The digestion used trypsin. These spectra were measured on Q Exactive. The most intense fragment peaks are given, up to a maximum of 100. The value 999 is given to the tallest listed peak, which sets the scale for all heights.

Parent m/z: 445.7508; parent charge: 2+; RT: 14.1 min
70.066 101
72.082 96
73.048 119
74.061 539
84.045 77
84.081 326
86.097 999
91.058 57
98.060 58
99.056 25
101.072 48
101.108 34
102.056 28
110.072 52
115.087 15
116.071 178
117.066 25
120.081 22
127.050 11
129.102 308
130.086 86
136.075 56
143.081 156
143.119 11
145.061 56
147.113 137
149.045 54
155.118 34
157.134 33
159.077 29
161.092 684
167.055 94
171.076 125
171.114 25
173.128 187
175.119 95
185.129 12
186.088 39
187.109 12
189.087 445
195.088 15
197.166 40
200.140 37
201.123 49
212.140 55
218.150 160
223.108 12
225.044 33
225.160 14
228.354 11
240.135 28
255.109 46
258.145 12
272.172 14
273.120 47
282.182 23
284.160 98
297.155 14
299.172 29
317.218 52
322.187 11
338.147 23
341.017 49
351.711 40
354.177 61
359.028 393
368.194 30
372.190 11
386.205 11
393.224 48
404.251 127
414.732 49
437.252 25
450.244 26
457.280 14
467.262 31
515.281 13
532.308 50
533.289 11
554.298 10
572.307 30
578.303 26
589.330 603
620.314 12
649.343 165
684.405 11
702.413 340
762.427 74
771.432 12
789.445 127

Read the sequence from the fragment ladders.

Charge 2+ and m/z 445.7508 put the neutral mass of the precursor at 889.487 Da.

For the y series, read from the C-terminus and start from water plus a proton (19.018):
y1 147.113: +128.095 = K
y2 218.150: +71.037 = A
y3 317.218: +99.068 = V
y4 404.251: +87.033 = S
y5 532.308: +128.057 = Q
y6 589.330: +57.022 = G
y7 702.413: +113.083 = L/I
y8 789.445: +87.032 = S
Final y -> MH+: 101.05 = T

Record: peptide TSLGQSVAK, matched; mass 889.487 Da, calculated. The masses do not tell L from I, so that choice is not read from the ladders.

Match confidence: 0.99
Explained peaks:
ion	m/z
imm. V	72.08
a1	74.06
imm. Q-NH3	84.05
imm. K-NH3	84.08
imm. L/I	86.10
imm. Q	101.07
imm. K	101.11
y1-H2O	129.10
y1-NH3	130.09
int. LG-CO	143.12
y1	147.11
a2	161.09
b2-H2O	171.08
int. LG	171.11
int. GQ	186.09
int. SV	187.11
b2	189.09
y2-H2O	200.14
y2-NH3	201.12
y2	218.15
int. GQS-H2O	255.11
y5-NH3^2	258.15
int. GQS	273.12
b3-H2O	284.16
int. LGQ	299.17
y3	317.22
y7^2	351.71
int. GQSV	372.19
int. SLGQ	386.21
y4	404.25
y5-NH3	515.28
y5	532.31
y6-NH3	572.31
y6	589.33
y7-H2O	684.41
y7	702.41
y8-H2O	771.43
y8	789.45